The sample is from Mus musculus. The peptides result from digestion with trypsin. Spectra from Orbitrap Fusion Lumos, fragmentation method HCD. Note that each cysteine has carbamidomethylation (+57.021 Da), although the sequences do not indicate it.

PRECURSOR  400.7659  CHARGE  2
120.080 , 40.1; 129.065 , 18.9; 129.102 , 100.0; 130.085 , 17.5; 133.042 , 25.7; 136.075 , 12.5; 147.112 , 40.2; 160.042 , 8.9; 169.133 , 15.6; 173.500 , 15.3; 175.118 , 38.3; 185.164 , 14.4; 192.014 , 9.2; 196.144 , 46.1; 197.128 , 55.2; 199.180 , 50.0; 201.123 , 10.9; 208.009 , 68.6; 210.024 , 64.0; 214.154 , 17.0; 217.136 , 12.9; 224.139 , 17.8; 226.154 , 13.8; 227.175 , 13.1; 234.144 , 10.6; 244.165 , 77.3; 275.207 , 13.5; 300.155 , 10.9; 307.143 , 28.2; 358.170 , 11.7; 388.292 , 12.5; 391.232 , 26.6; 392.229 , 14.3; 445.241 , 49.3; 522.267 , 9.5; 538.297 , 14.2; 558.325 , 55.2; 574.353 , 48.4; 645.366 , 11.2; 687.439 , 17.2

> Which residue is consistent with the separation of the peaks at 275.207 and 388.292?
Gap: 113.085 | Match: leucine or isoleucine (L/I) | Residue mass: 113.084

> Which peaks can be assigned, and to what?
y1-H2O at 129.102; a2 at 199.180; y5 at 574.353; y1 at 147.112; y1-NH3 at 130.085; y6 at 687.439; y2 at 275.207; b2 at 227.175; y3 at 388.292

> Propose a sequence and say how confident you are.
IIADIKK
Estimated confidence: 0.98
Other candidates: none in contention